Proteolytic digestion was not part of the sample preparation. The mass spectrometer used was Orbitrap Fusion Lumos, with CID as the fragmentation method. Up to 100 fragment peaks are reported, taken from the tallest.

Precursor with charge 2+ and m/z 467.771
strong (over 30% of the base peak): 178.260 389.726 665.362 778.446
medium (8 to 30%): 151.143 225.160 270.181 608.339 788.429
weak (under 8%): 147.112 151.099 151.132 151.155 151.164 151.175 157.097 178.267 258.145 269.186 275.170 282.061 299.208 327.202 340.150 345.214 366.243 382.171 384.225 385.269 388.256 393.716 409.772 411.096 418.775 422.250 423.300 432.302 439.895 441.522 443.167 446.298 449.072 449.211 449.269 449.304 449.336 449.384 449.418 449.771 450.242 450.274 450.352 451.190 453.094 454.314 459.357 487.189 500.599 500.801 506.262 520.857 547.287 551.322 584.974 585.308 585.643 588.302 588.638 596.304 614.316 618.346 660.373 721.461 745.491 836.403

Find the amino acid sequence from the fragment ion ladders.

Precursor neutral mass is 933.527 Da (m/z 467.771, charge state 2+).

y ladder, read from the C-terminal end, beginning with water plus a proton (19.018):
y1 147.112: +128.094 = K
y2 275.170: +128.058 = Q
y3 388.256: +113.086 = L/I
y4 551.322: +163.066 = Y
y5 608.339: +57.017 = G
y6 665.362: +57.023 = G
y7 778.446: +113.084 = L/I
Whole peptide (MH+) minus the last y ion: 156.09 = tentatively R, or G + V, order unknown

From a start of one proton (1.007), the b ions read from the N-terminal end:
b? 157.097: +156.090 = tentatively R, or G + V, order unknown
b? 270.181: +113.084 = L/I
b? 327.202: +57.021 = G
b? 384.225: +57.023 = G
b? 547.287: +163.062 = Y
b? 660.373: +113.086 = L/I
b? 788.429: +128.056 = Q
Difference between MH+ less water and the last b ion: 128.10 = K

Combined: (156.090 Da)LGGYLQK. These steps give only the mass of each gap. I and L are not distinguished.

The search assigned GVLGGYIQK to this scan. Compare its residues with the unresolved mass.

GV weighs 156.090, for the gap of 156.090.
Whole peptide: calculated 933.528 Da, measured 933.527.

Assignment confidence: 0.99
Assignments: y7++ = 389.726 | y6+ = 665.362 | y7+ = 778.446 | b8+ = 788.429 | y5+ = 608.339 | b3+ = 270.181 | b4+ = 327.202 | y1+ = 147.112 | b2+ = 157.097 | a4+ = 299.208 | b7+ = 660.373 | y4+ = 551.322 | b6+ = 547.287 | b5+ = 384.225 | y3+ = 388.256 | y2+ = 275.170 | y2-NH3+ = 258.145